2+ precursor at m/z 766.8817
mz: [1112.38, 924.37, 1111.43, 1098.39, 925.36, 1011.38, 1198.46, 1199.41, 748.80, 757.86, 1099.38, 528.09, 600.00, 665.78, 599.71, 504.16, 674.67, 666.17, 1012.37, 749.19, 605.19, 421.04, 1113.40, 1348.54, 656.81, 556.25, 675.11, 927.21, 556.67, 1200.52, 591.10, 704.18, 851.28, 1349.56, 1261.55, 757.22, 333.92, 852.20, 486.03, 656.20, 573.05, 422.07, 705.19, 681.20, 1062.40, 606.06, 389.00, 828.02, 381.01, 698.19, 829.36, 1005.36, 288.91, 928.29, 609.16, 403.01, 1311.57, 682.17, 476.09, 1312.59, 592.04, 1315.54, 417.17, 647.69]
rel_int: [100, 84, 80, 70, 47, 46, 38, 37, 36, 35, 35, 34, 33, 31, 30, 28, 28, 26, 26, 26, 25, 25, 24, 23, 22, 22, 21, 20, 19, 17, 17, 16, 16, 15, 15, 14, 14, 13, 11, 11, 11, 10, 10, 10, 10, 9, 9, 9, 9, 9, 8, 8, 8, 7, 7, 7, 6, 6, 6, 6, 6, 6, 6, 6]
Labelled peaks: y3 +YAK at 381.01; y4 +F at 528.09; y6 +GL at 698.19; y8 +PE at 924.37; y9 +S at 1011.38; y10 +S at 1098.39; y11 +Y at 1261.55; y12 +S at 1348.54; y12^2 at 674.67; b6 at 609.16; b10 at 1005.36; b12 +FY at 1315.54; y6-NH3 at 681.20; b4-H2O at 417.17; b5-H2O at 504.16; b6-H2O at 591.10; precursor-H2O^2 at 757.86; b6-H2O iso1 at 592.04; y8 iso1 at 925.36; y9 iso1 at 1012.37; y10 iso1 at 1099.38; y12 iso1 at 1349.56
Leading candidate: IASYSSPEGLFYAK (very strong)
PTMs: none | Elemental formula: C72H105N15O22 | Calculated mass: 1531.7559 Da | Precursor error: -4.6 ppm | Matched intensity: 40% | Cleavages seen: 9 of 13 | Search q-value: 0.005

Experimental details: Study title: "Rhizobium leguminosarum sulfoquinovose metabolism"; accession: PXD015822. In terms of species, the sample is from Rhizobium cf. leguminosarum. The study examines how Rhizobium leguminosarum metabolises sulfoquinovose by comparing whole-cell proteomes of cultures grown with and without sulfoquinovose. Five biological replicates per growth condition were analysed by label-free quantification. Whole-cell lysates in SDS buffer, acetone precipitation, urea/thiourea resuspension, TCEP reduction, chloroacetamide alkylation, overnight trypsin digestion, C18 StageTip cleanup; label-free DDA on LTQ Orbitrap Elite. Conditions of this sample: material: whole cell lysate; treatment: sulfoquinovose. Digested with trypsin. MS/MS on LTQ Orbitrap Elite, fragmentation by CID. Fragment masses are of low resolution, good to about 0.5 m/z.